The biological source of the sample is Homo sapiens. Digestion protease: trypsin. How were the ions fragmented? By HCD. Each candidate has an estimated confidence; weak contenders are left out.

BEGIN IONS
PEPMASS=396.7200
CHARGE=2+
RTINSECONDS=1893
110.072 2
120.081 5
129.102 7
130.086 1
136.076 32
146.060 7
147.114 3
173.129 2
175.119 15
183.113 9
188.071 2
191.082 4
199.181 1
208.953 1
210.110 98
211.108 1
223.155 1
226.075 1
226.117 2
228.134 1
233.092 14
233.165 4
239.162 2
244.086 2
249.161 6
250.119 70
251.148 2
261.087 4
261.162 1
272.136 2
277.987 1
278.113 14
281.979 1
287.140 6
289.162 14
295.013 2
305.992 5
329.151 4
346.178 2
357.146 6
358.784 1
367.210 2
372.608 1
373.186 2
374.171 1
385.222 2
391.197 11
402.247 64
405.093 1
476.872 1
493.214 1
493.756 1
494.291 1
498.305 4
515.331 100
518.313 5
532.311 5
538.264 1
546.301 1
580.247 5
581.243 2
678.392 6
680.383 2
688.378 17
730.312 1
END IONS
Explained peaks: 175.12 is y1 +R, 289.16 is y2 +N, 402.25 is y3 +L, 515.33 is y4 +L, 678.39 is y5 +Y, 278.11 is b2 +NY, 391.20 is b3 +L, 272.14 is y2-NH3, 385.22 is y3-NH3, 498.31 is y4-NH3, 261.09 is b2-NH3, 373.19 is b3-H2O, 374.17 is b3-NH3, 250.12 is a2, 228.13 is LN internal, 136.08 is immonium Y
Top candidate: NYLLNR
Estimated probability: 0.90
Modified residues: none | Elemental formula: C35H57N11O10 | Explained intensity: 57% | Cleavages seen: 5 of 5 | Protein: Trehalase (TREH, O43280) | Residues: 272-277 | Organism: Homo sapiens | Residues the ladder does not order: none